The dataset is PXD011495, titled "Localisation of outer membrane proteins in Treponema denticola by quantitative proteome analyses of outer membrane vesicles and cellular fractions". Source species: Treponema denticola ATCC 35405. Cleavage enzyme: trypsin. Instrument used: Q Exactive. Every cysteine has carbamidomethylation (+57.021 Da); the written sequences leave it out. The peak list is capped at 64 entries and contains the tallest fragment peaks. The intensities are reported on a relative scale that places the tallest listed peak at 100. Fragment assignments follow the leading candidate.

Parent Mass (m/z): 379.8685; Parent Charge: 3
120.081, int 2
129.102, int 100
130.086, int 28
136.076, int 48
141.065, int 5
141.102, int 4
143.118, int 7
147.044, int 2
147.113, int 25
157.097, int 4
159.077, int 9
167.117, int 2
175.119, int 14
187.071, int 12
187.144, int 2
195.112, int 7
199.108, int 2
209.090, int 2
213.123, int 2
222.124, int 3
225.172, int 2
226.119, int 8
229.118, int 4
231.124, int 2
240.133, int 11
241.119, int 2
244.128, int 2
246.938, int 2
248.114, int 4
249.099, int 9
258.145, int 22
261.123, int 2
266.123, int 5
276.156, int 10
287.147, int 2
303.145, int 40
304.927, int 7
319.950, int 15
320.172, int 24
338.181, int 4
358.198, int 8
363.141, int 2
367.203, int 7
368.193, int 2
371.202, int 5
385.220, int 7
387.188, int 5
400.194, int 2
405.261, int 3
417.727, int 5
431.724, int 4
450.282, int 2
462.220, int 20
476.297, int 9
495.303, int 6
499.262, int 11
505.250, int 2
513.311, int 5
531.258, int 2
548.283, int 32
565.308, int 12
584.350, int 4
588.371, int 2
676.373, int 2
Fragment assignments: 129.102 [y1-H2O]; 136.076 [immonium Y]; 303.145 [b2-NH3]; 548.283 [b4]; 130.086 [y1-NH3]; 147.113 [y1]; 320.172 [b2]; 258.145 [y2-H2O]; 462.220 [y4]; 187.071 [internal GE]; 276.156 [y2]; 159.077 [internal GE-CO]; 358.198 [b6-H2O++]; 385.220 [internal RID]; 367.203 [b6++]; 387.188 [y3-H2O]; 513.311 [internal RIDK]; 431.724 [b7++]; 229.118 [internal ID]; 405.261 [a3]; 531.258 [b4-NH3]; 676.373 [b5]; 244.128 [internal DK]; 287.147 [y5-NH3++]
First choice: YRIDKGEEK
Assignment confidence: 0.99
Modifications: none
Calculated monoisotopic mass: 1136.5826 Da
Explained intensity: 68%
Bonds covered: 6 of 8
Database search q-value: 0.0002
Source protein: BNR domain protein (TDE_2709, Q73J67)
Neutral mass: 1136.584 Da